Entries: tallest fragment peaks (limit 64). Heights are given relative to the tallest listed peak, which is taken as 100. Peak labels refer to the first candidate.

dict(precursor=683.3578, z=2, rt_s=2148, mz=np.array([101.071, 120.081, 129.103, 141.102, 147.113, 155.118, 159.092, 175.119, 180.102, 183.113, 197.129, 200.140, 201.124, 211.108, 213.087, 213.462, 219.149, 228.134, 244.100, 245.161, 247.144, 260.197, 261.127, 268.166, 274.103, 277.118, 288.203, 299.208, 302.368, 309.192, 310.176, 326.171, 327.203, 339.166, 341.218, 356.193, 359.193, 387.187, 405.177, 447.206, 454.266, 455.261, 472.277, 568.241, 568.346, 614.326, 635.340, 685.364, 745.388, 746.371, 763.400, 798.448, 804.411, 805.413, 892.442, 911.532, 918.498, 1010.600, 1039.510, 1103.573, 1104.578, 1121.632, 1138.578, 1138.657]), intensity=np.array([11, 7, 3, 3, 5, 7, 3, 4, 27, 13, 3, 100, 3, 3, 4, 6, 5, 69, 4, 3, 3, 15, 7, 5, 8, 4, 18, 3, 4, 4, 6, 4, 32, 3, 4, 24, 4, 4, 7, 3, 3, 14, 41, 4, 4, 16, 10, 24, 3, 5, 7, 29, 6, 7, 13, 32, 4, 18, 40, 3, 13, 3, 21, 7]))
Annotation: y1 +K = 147.113, y2 +L = 260.197, y4 +PD = 472.277, y5 +Y = 635.340, y6 +Q = 763.400, y7 +E = 892.442, y8 +F = 1039.510, y9 +V = 1138.578, b2 +NL = 228.134, b3 +V = 327.203, y1-18 = 129.103, y4-18 = 454.266, y6-18 = 745.388, y6-17 = 746.371, b2-17 = 211.108, b3-18 = 309.192, b3-17 = 310.176, a2 = 200.140, a3 = 299.208, int(PD) = 213.087, int(VF-28) = 219.149, int(VF) = 247.144, int(FE) = 277.118, int(PDL) = 326.171, int(FEQ) = 405.177, int(FEQY) = 568.241, immonium Q = 101.071, immonium F = 120.081
Candidates:
- NLVFEQYPDLK (99%)
Modifications: none
Monoisotopic mass: 1364.6976 Da
Precursor error: +2.5 ppm
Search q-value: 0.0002
Precursor neutral mass: 1364.701 Da
Peptide ends: one end was not made by the enzyme

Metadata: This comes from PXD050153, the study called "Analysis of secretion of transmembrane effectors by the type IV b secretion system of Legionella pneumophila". The sample derives from Legionella pneumophila. The peptides result from digestion with trypsin. Recorded with HCD fragmentation (instrument: Q Exactive).